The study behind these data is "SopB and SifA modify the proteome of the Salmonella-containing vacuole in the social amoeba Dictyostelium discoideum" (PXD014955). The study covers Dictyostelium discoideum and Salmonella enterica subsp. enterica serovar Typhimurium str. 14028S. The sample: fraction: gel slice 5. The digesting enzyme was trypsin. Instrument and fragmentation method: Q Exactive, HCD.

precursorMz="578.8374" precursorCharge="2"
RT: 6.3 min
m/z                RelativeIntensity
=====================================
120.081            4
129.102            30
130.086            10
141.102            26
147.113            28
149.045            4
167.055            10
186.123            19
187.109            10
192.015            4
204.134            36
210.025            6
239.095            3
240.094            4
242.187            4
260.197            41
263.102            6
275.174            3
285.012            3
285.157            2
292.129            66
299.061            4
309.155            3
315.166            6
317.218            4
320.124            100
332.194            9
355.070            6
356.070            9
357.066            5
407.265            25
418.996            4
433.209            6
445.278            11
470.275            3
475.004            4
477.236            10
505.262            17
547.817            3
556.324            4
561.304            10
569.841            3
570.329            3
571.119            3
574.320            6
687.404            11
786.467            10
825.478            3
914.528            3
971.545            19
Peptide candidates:
* (cam)-KGQVLEIQGK	0.75
* K(cam)GQVLEIQGK	0.15
The site of the modification is ambiguous.
Protein match: V-type proton ATPase subunit B (vatB, Q76NU1)
Annotated peaks for the leading candidate: 147.113 [y1], 204.134 [y2], 332.194 [y3], 445.278 [y4], 574.320 [y5], 687.404 [y6], 786.467 [y7], 914.528 [y8], 971.545 [y9], 186.123 [b1], 470.275 [b4], 825.478 [b7], 129.102 [y1-H2O], 130.086 [y1-NH3], 187.109 [y2-NH3], 315.166 [y3-NH3], 569.841 [parent-H2O++], 570.329 [parent-NH3++], 285.157 [internal GQV]